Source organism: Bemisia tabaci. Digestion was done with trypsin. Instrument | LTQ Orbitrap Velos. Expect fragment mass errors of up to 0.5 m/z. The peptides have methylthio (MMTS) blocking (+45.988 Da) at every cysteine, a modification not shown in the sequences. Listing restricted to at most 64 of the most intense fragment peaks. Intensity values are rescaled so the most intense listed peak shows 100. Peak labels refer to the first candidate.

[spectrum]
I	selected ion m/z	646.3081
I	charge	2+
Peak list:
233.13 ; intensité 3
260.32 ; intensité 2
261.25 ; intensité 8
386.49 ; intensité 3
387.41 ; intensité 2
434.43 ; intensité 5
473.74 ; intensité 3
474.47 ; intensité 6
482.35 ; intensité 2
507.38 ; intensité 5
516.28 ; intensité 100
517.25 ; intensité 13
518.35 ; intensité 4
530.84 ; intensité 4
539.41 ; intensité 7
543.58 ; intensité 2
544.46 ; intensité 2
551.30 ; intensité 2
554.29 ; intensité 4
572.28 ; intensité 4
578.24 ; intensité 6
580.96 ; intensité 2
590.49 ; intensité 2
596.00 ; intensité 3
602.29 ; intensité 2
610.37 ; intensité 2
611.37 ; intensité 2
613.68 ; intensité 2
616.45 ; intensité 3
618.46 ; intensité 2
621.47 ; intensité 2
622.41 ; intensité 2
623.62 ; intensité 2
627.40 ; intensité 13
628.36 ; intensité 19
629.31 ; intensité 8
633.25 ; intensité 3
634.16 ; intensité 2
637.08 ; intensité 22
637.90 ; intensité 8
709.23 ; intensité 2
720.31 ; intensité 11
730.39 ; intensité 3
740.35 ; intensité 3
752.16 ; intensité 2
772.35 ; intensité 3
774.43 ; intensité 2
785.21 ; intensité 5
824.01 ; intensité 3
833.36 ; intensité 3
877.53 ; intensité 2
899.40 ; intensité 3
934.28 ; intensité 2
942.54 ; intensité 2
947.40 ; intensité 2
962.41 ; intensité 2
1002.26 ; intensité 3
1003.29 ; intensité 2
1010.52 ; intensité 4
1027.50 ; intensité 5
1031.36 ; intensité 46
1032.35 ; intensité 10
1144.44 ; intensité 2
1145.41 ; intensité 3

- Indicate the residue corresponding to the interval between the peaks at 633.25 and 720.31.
  For a gap of 87.06, the match is serine (S), with residue mass 87.03.

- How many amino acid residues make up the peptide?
  11 residues long.

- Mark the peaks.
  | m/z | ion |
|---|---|
| 633.25 | y5 |
| 720.31 | y6 |
| 833.36 | y7 |
| 1031.36 | y9 |
| 516.28 | y9(2+) |
| 572.28 | b5 |
| 1145.41 | b10 |
| 554.29 | b5-18 |
| 899.40 | b8-18 |
| 233.13 | a2 |
| 637.08 | precursor-18(2+) |

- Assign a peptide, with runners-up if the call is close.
  MEPTISEEDIK - 0.99

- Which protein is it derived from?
  Small ribosomal subunit protein uS15m (BEMITA_LOCUS11334, A0A9P0AGZ5), residues 268 to 278.

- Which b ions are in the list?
  b5 and b10.

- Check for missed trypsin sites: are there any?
  Missed sites: 0.